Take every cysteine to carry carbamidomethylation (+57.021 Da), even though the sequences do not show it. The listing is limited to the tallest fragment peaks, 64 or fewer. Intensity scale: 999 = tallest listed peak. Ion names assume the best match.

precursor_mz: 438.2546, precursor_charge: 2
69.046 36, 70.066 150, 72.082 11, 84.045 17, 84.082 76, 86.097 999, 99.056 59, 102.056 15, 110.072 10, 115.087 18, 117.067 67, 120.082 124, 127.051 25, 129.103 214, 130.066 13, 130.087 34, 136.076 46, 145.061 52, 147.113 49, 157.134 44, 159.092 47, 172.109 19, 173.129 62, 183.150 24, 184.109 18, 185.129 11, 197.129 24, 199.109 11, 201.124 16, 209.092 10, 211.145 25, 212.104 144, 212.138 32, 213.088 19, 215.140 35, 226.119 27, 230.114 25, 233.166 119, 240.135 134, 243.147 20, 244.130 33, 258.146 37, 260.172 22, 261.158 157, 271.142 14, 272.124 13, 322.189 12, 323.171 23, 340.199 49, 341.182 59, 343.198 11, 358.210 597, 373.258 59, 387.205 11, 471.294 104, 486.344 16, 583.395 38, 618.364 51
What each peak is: y_1 +K at 147.113, y_2 +N at 261.158, y_3 +P at 358.210, y_4 +I at 471.294, y_5 +F at 618.364, b_2 +GS at 145.061, b_3 +L at 258.146, y_1-H2O at 129.103, y_1-NH3 at 130.087, y_2-H2O at 243.147, y_2-NH3 at 244.130, y_3-H2O at 340.199, y_3-NH3 at 341.182, b_2-H2O at 127.051, b_3-H2O at 240.135, b_4-H2O at 387.205, a_2 at 117.067, int(SL-CO) at 173.129, int(IP-CO) at 183.150, int(PN-CO) at 184.109, int(SL) at 201.124, int(IP) at 211.145, int(PN) at 212.104, immonium P at 70.066, immonium K-NH3 at 84.082, immonium L/I at 86.097, immonium F at 120.082
Suggested sequence: GSLFIPNK 0.99
Calculated mass: 874.4913 Da; Mass error: +3.9 ppm; Explained intensity: 80%; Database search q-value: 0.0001; Source protein: Glutamate synthase (NADPH) large chain (KsCSTR_11170, Q1PYI0); Taxon: Kuenenia stuttgartiensis; Precursor neutral mass: 874.495 Da

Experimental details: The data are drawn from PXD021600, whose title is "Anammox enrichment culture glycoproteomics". The study covers Candidatus Kuenenia stuttgartensis and Candidatus Brocadia sapporoensis. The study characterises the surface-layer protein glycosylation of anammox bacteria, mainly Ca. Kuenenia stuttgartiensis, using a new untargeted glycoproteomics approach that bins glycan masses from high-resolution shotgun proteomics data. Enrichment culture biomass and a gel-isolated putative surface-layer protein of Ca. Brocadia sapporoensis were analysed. The sample: material: enrichment culture biomass. Digestion: trypsin. Tandem mass spectra were obtained on Q Exactive by means of HCD fragmentation.